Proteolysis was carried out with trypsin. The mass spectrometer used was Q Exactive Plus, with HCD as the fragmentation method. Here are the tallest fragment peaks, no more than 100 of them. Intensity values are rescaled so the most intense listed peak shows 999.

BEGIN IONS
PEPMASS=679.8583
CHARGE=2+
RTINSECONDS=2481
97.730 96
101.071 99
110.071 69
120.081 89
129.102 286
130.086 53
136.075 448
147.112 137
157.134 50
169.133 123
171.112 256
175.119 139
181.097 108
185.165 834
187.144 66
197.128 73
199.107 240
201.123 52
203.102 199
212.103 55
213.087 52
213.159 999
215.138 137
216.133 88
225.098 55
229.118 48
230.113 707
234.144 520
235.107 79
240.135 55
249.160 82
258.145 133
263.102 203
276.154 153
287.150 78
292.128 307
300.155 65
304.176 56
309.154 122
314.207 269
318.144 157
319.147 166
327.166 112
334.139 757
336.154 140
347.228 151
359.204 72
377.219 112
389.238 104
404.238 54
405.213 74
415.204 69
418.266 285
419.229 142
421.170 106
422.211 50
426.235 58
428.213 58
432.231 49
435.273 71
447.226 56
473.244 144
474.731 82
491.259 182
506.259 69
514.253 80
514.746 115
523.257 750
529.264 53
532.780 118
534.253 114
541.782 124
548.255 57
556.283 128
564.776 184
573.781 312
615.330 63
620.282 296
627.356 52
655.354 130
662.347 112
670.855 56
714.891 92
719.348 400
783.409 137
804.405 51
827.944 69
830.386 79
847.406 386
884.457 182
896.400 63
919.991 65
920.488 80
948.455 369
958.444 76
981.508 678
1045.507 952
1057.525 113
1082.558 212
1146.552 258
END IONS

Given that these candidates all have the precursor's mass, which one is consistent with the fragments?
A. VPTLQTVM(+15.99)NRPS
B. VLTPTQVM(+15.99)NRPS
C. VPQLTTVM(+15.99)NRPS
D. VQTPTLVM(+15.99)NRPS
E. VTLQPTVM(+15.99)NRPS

Answer: B

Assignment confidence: confident
Interpreted peaks: 203.102 y2, 359.204 y3, 473.244 y4, 620.282 y5, 719.348 y6, 847.406 y7, 948.455 y8, 474.731 y8 2+, 1045.507 y9, 523.257 y9 2+, 1146.552 y10, 573.781 y10 2+, 213.159 b2, 314.207 b3, 556.283 y5-CH4SO, 655.354 y6-CH4SO, 783.409 y7-CH4SO, 830.386 y7-NH3, 415.204 y7-H2O 2+, 884.457 y8-CH4SO, 981.508 y9-CH4SO, 491.259 y9-CH4SO 2+, 514.253 y9-H2O 2+, 514.746 y9-NH3 2+, 1082.558 y10-CH4SO, 541.782 y10-CH4SO 2+, 564.776 y10-H2O 2+, 185.165 a2, 670.855 precursor-H2O 2+, 300.155 internal-TPT, 309.154 internal-PTQ-H2O, 327.166 internal-PTQ, 426.235 internal-PTQV, 428.213 internal-TPTQ, 101.071 imm Q